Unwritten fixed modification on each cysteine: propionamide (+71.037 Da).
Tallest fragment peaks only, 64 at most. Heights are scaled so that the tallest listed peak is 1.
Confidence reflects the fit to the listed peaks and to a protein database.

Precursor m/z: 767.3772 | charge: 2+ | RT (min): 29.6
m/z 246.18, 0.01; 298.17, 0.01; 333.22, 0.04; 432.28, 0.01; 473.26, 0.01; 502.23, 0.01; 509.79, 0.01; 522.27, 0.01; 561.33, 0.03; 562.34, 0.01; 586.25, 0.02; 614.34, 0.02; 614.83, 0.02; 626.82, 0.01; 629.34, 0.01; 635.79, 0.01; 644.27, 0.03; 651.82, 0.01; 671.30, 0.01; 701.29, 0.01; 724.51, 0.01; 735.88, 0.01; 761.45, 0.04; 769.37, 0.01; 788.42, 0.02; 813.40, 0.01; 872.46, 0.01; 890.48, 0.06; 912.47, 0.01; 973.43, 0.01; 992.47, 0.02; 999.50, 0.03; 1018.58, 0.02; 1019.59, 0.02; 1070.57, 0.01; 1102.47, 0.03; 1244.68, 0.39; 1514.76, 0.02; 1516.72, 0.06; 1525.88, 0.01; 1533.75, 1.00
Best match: CDPEKETVEVSVK
Est. probability: 99%
Other contenders: none close
Modified residues: only the fixed ones; Precursor mass error: +0.4 ppm; Share of listed intensity explained: 80%; Bonds covered: 8 of 12; Protein's organism: Homo sapiens; Precursor neutral mass: 1532.740 Da; Stretches of unproven order: C1-D2, P3-E4, T7-V8, V12-K13
Identified fragments: y2 at 246.18, y3 at 333.22, y4 at 432.28, y5 at 561.33, y7 at 761.45, y8 at 890.48, y9 at 1018.58, y9 2+ at 509.79, y11 at 1244.68, b5 at 644.27, b8 at 973.43, b9 at 1102.47, y8-H2O at 872.46, b11-H2O 2+ at 635.79, precursor at 1533.75

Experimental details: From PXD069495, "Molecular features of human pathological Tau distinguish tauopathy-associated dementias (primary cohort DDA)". The origin of the sample is Homo sapiens. Recorded for this sample: material: cerebral cortex; clinical group: chronic traumatic encephalopathy; extract: sarkosyl-insoluble fraction. Protein digestion was performed with trypsin. Mass spectrometer used: timsTOF Pro.